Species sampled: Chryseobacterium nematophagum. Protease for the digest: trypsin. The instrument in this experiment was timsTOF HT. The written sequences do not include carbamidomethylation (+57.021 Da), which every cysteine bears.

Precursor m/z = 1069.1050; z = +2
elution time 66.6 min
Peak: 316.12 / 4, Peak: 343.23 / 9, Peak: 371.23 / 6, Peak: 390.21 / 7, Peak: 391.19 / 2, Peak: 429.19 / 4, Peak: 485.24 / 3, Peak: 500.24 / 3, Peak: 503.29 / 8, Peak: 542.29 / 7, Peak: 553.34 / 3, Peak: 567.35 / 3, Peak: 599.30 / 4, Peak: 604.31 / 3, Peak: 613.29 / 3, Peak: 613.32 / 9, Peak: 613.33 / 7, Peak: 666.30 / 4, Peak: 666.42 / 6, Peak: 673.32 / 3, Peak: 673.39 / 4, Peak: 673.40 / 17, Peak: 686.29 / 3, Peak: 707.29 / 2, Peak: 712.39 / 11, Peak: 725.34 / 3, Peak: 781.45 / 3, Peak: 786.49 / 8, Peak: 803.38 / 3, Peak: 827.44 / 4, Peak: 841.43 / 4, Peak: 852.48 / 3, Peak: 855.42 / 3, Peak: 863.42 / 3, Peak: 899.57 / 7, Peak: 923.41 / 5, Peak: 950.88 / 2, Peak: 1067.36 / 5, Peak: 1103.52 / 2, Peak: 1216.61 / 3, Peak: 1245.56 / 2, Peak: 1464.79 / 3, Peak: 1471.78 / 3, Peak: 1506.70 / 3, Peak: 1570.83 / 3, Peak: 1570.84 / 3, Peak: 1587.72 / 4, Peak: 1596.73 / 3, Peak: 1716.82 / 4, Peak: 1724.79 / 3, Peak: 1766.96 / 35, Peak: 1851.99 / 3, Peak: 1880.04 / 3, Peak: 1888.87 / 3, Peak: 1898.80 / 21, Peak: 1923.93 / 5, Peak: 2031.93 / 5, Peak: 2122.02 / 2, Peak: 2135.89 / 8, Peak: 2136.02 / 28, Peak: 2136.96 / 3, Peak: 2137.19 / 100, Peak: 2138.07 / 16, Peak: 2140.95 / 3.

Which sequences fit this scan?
{"ISGLPVVDDDNLLIGIITNR": "99%"}

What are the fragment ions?
* 343.23 = a4
* 371.23 = b4
* 390.21 = y3
* 429.19 = int. VVDD
* 503.29 = y4
* 567.35 = b6
* 666.42 = b7
* 673.40 = y6
* 781.45 = b8
* 786.49 = y7
* 899.57 = y8
* 1464.79 = b14
* 1471.78 = y13
* 1570.84 = y14
* 1766.96 = y16
* 1880.04 = y17
* 2137.19 = precursor